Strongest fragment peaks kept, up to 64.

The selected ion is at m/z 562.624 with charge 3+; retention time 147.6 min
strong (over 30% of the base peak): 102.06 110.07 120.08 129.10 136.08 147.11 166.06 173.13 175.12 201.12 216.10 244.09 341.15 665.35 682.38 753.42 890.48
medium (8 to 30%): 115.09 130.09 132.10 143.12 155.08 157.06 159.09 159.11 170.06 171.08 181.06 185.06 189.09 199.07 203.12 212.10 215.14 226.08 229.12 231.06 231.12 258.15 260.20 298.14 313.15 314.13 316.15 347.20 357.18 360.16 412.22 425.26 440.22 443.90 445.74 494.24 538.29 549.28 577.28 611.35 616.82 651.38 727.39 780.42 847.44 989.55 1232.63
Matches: {"NELPGGEVHAAWHLR": "confident"}
Molecular formula: C75H112N24O21
Calculated monoisotopic mass: 1684.8434 Da
Explained intensity: 55%
Bonds covered: 10 of 14
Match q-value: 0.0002
Precursor neutral mass: 1684.850 Da
Peaks accounted for: b_2 = 244.09, a_2 = 216.10, Imm-H = 110.07, y_6 = 753.42, y_12²⁺ = 665.35, y_7 = 890.48, PGGE internal = 341.15, Imm-E = 102.06, y_1 = 175.12, EV-CO internal = 201.12, y_5 = 682.38, y_11²⁺ = 616.82, y_7²⁺ = 445.74, b_2-H2O = 226.08, Imm-W = 159.09, y_11 = 1232.63, b_3 = 357.18, y_8 = 989.55, PGGEV internal = 440.22, y_4 = 611.35, PGG internal = 212.10, y_12³⁺ = 443.90, PG internal = 155.08, y_3 = 425.26, PGGEVH internal = 577.28, EV internal = 229.12

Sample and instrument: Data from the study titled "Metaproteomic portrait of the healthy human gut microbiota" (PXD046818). Sample conditions: organism: human gut metagenome; material: feces; clinical group: healthy. Protein digestion was performed with trypsin. Acquisition: HCD on orbitrap.